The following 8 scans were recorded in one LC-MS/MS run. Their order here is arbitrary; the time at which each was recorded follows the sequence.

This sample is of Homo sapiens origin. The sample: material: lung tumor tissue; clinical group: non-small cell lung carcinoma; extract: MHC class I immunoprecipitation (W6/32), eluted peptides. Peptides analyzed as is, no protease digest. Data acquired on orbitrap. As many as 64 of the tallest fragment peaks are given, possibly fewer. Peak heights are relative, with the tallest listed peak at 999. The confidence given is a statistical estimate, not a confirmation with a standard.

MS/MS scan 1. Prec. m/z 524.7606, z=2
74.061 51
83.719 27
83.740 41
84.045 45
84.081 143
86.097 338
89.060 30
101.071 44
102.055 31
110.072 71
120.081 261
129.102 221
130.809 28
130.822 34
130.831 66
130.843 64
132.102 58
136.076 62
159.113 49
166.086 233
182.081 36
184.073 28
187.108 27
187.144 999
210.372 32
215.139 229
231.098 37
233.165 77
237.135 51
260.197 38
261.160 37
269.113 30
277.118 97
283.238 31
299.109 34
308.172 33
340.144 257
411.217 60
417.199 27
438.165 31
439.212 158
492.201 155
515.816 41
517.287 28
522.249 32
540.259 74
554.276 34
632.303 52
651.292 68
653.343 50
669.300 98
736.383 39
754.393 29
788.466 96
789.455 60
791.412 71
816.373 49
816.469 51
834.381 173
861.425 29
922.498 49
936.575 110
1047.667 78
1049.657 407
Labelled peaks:
| m/z | ion |
|---|---|
| 74.061 | a1 |
| 84.045 | E-H2O immonium |
| 86.097 | L/I immonium |
| 102.055 | E immonium |
| 110.072 | H immonium |
| 120.081 | F immonium |
| 166.086 | y1 |
| 187.144 | a2 |
| 215.139 | b2 |
| 231.098 | internal TE |
| 237.135 | internal HV |
| 277.118 | y2-H2O |
| 308.172 | internal AHV |
| 340.144 | internal MAH |
| 439.212 | internal MAHV |
| 554.276 | b5 |
| 632.303 | y5 |
| 653.343 | b6 |
| 736.383 | b7-H2O |
| 754.393 | b7 |
| 816.373 | y7-H2O |
| 834.381 | y7 |
Proposed peptide: TIMAHVTEF
Posterior probability: 99%
RT: 63.8 min

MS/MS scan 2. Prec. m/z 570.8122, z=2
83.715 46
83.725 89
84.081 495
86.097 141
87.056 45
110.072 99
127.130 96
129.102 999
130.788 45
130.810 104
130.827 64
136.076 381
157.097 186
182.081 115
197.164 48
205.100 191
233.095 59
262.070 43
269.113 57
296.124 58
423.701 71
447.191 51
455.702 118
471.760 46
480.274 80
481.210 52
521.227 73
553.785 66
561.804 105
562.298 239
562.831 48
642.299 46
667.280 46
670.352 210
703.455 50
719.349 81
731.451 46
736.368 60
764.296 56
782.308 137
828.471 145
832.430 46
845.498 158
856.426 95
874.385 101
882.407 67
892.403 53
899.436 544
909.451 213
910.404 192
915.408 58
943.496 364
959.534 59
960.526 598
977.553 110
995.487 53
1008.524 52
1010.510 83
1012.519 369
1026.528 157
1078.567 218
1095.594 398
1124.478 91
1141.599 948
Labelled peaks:
| m/z | ion |
|---|---|
| 84.081 | K-NH3 immonium |
| 86.097 | L/I immonium |
| 87.056 | N immonium |
| 136.076 | Y immonium |
| 182.081 | y1 |
| 296.124 | y2 |
| 471.760 | b8-NH3^2 |
| 480.274 | b8^2 |
| 561.804 | precursor-H2O^2 |
| 562.298 | precursor-NH3^2 |
| 719.349 | y6-NH3 |
| 731.451 | b6 |
| 736.368 | y6 |
| 828.471 | b7-NH3 |
| 845.498 | b7 |
| 882.407 | y7-NH3 |
| 899.436 | y7 |
| 959.534 | b8 |
| 995.487 | y8-NH3 |
| 1012.519 | y8 |
Proposed peptide: KIYRGINNY
Posterior probability: 99%
Likely co-fragmented peptide: TMKDFNHSY (2+), giving b2 233.095, y2 269.113, y5 667.280, y6 782.308, b7 874.385, y7 910.404
RT: 38.8 min

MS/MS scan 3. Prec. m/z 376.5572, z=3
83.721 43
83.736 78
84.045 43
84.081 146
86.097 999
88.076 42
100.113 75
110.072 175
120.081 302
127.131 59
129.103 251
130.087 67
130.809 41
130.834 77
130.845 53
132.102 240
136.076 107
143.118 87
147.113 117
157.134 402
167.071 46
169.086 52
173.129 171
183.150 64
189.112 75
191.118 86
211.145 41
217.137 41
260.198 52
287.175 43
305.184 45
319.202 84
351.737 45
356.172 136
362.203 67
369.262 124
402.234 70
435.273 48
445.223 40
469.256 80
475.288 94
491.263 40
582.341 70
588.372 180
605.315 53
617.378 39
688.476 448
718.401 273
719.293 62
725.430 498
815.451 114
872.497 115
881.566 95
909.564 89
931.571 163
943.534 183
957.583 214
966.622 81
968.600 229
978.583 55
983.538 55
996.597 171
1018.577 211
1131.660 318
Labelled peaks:
| m/z | ion |
|---|---|
| 84.045 | Q-NH3 immonium |
| 84.081 | K-NH3 immonium |
| 86.097 | L/I immonium |
| 110.072 | H immonium |
| 120.081 | F immonium |
| 129.103 | y1-H2O |
| 130.087 | y1-NH3 |
| 147.113 | y1 |
| 157.134 | a2 |
| 356.172 | internal AFH |
| 362.203 | y3 |
| 469.256 | internal LAFH |
| 475.288 | y4 |
| 588.372 | y5 |
| 725.430 | y6 |
| 872.497 | y7 |
| 943.534 | y8 |
Proposed peptide: ALAFHLISQK
Posterior probability: 99%
RT: 63.3 min

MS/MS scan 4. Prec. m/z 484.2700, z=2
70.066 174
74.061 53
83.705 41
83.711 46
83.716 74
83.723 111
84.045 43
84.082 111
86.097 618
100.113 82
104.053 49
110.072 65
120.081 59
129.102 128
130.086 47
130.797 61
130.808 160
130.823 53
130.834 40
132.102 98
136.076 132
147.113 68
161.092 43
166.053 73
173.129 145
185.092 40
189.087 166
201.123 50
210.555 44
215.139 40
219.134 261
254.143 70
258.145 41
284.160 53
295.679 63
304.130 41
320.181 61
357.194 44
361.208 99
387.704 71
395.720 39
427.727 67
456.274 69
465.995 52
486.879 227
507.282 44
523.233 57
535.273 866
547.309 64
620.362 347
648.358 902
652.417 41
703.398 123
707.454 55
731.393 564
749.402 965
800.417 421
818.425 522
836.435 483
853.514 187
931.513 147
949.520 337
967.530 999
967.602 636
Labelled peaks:
| m/z | ion |
|---|---|
| 70.066 | P immonium |
| 74.061 | T immonium |
| 86.097 | L/I immonium |
| 110.072 | H immonium |
| 132.102 | y1 |
| 161.092 | internal TS-CO |
| 185.092 | b2 |
| 189.087 | internal TS |
| 201.123 | y2-H2O |
| 215.139 | internal LT |
| 219.134 | y2 |
| 320.181 | y3 |
| 535.273 | b5 |
| 620.362 | a6 |
| 648.358 | b6 |
| 731.393 | b7-H2O |
| 749.402 | b7 |
| 818.425 | b8-H2O |
| 836.435 | b8 |
| 967.530 | precursor |
Proposed peptide: SPRGHLTSL
Posterior probability: 99%
RT: 39.6 min

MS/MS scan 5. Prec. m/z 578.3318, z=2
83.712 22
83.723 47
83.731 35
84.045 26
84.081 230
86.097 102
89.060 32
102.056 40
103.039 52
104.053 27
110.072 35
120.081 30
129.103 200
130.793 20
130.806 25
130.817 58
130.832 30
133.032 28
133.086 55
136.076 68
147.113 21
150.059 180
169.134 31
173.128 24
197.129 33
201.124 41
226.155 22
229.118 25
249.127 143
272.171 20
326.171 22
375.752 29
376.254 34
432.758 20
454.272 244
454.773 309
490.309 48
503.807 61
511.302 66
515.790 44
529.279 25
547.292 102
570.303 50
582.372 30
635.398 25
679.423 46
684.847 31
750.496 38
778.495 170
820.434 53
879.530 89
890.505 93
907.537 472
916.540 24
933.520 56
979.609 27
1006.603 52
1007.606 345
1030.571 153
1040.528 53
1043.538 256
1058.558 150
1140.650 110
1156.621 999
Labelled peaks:
| m/z | ion |
|---|---|
| 84.045 | E-H2O immonium |
| 84.081 | K-NH3 immonium |
| 102.056 | E immonium |
| 104.053 | M immonium |
| 150.059 | y1 |
| 226.155 | b2 |
| 249.127 | y2 |
| 326.171 | internal PVE |
| 454.272 | b8^2 |
| 503.807 | b9^2 |
| 582.372 | b5 |
| 679.423 | b6 |
| 750.496 | a7 |
| 778.495 | b7 |
| 890.505 | b8-NH3 |
| 907.537 | b8 |
| 1006.603 | b9 |
Proposed peptide: KPRVTPVEVM
Posterior probability: 99%
RT: 47.7 min

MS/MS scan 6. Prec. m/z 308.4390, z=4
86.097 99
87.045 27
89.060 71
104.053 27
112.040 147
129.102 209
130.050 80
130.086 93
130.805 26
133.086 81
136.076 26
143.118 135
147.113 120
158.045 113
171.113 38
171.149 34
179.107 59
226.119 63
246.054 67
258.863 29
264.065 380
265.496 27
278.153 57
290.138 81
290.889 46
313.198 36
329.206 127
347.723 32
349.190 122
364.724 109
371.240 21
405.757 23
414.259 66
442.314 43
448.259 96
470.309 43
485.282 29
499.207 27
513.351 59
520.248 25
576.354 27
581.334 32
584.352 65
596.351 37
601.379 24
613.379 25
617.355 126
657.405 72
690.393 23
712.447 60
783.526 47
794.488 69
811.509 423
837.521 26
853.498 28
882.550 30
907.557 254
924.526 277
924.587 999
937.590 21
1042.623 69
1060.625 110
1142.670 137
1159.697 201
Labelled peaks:
| m/z | ion |
|---|---|
| 86.097 | L/I immonium |
| 104.053 | M immonium |
| 129.102 | y1-H2O |
| 130.086 | y1-NH3 |
| 143.118 | a2 |
| 147.113 | y1 |
| 171.113 | b2 |
| 278.153 | y2 |
| 349.190 | y3 |
| 371.240 | internal RTL |
| 448.259 | y4 |
| 470.309 | internal VRTL |
| 485.282 | internal RTLN |
| 576.354 | y5 |
| 690.393 | y6 |
| 882.550 | b8 |
| 1042.623 | y9-H2O |
| 1060.625 | y9 |
| 1142.670 | y10-NH3 |
| 1159.697 | y10 |
Proposed peptide: AVRTLNKVAMK
Posterior probability: 99%
RT: 32.4 min

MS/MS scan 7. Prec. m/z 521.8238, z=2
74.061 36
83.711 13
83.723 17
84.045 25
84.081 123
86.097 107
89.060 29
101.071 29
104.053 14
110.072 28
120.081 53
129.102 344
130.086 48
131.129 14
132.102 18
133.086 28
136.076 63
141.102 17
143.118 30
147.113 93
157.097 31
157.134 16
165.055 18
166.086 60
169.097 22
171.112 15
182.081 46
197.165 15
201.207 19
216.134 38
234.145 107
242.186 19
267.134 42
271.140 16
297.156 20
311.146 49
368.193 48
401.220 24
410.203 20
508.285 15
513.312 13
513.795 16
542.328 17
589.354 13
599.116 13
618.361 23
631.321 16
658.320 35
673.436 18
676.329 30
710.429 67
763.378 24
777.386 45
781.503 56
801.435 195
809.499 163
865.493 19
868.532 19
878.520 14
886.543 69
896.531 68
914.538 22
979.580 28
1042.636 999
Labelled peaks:
| m/z | ion |
|---|---|
| 84.081 | K-NH3 immonium |
| 86.097 | L/I immonium |
| 129.102 | a2 |
| 130.086 | y1-NH3 |
| 147.113 | y1 |
| 157.097 | b2 |
| 216.134 | y2-H2O |
| 234.145 | y2 |
| 271.140 | b3 |
| 513.312 | precursor-NH3^2 |
| 673.436 | y6 |
| 710.429 | b7 |
| 781.503 | a8 |
| 809.499 | b8 |
| 868.532 | y8-H2O |
| 878.520 | b9-H2O |
| 886.543 | y8 |
| 896.531 | b9 |
| 1042.636 | precursor |
Proposed peptide: GVNVRIAVSK
Posterior probability: 99%
RT: 42.8 min

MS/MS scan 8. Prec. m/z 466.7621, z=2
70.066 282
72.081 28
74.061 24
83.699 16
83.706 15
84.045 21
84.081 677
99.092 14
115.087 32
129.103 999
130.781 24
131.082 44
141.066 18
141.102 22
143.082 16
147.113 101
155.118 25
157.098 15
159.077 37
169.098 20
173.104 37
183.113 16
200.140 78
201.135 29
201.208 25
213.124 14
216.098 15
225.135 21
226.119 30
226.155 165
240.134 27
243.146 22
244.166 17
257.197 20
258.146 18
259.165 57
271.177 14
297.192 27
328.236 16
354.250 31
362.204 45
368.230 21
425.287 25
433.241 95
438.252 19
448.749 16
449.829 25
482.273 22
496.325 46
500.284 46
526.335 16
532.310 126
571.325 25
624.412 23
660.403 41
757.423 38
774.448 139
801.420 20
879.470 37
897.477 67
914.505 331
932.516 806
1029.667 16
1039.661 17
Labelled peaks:
| m/z | ion |
|---|---|
| 72.081 | V immonium |
| 74.061 | T immonium |
| 84.045 | Q-NH3 immonium |
| 84.081 | K-NH3 immonium |
| 129.103 | y1-H2O |
| 131.082 | a2 |
| 141.066 | b2-H2O |
| 147.113 | y1 |
| 159.077 | b2 |
| 258.146 | y2-NH3 |
| 362.204 | y3 |
| 433.241 | y4 |
| 438.252 | y8^2 |
| 482.273 | b5-H2O |
| 500.284 | b5 |
| 532.310 | y5 |
| 571.325 | b6 |
| 660.403 | y6 |
| 757.423 | y7-NH3 |
| 774.448 | y7 |
| 932.516 | precursor |
Proposed peptide: GTNKVASQK
Posterior probability: 99%
RT: 12.5 min